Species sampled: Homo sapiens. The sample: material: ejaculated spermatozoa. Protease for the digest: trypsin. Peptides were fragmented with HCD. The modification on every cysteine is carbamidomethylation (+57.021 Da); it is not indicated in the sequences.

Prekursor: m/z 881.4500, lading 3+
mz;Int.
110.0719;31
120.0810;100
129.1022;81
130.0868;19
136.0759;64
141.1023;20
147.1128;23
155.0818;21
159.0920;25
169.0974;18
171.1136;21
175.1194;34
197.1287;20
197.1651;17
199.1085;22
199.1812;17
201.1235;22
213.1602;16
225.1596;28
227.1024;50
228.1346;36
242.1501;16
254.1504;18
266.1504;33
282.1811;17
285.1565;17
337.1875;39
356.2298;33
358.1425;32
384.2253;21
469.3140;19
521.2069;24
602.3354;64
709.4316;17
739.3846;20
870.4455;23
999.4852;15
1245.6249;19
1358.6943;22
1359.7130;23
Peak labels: 147.1128 y1; 602.3354 y6; 739.3846 y7; 1245.6249 y11; 1358.6943 y12; 384.2253 b5; 130.0868 y1-NH3; 129.1022 a2; 356.2298 a5; 141.1023 int. PA-CO; 155.0818 int. PG; 169.0974 int. PA; 171.1136 int. IG; 199.1085 int. PE-CO; 213.1602 int. VI; 227.1024 int. PE; 228.1346 int. IGG; 266.1504 int. PAP; 282.1811 int. LPA; 358.1425 int. PEM; 521.2069 int. PEMY; 110.0719 imm(H); 120.0810 imm(F); 136.0759 imm(Y)
Putative peptide: GVIGGLPAPEMYVIDLMFHPGGLMK [90%]
Mods: none
Calculated mass: 2641.3470 Da
Precursor mass error: -7.1 ppm
Precursor neutral mass: 2641.328 Da
Order taken from the database: G1-G5, L6-V13, D15-F18, P20-M24